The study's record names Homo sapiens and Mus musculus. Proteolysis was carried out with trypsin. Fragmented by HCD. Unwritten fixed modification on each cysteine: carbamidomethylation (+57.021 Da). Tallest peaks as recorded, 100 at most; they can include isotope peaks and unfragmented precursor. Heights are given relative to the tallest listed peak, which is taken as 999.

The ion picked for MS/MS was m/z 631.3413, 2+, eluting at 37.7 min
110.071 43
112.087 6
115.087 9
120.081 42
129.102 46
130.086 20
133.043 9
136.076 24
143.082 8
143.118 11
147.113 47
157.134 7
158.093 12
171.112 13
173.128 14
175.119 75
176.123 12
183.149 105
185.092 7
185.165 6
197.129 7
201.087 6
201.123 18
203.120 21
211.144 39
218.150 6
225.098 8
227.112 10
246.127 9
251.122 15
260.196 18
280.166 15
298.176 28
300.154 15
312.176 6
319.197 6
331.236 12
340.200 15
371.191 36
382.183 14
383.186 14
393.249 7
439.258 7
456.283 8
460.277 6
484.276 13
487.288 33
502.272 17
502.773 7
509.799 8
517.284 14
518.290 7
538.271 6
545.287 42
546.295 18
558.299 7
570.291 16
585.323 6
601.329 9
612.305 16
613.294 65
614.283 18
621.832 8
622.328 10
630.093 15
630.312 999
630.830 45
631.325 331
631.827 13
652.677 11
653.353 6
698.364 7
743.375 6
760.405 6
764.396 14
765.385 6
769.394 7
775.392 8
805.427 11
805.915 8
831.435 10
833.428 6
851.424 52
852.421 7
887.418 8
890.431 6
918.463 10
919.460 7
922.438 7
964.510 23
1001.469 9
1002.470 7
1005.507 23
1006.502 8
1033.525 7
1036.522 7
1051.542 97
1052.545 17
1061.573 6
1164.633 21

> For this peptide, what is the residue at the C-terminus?
Lysine [K].

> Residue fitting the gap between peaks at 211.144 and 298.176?
The step is 87.032; serine (S) has residue mass 87.032 and matches it.

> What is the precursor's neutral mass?
(m/z − 1.00728) × 2 = 1260.668 Da.

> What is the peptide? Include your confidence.
PLSISYNPATAK, probability 99%

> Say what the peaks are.
147.113: y1
218.150: y2
319.197: y3
487.288: y5
601.329: y6
764.396: y7
851.424: y8
964.510: y9
1051.542: y10
1164.633: y11
211.144: b2
298.176: b3
775.392: b7
129.102: y1-H2O
130.086: y1-NH3
201.123: y2-NH3
1033.525: y10-H2O
280.166: b3-H2O
393.249: b4-H2O
183.149: a2
136.076: imm Y
852.421: y8 isotope
1052.545: y10 isotope

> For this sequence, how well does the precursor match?
Taking 631.3430 as the calculated m/z, the error equals -2.7 ppm.

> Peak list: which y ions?
y1, y2, y3, y5, y6, y7, y8, y9, y10 and y11.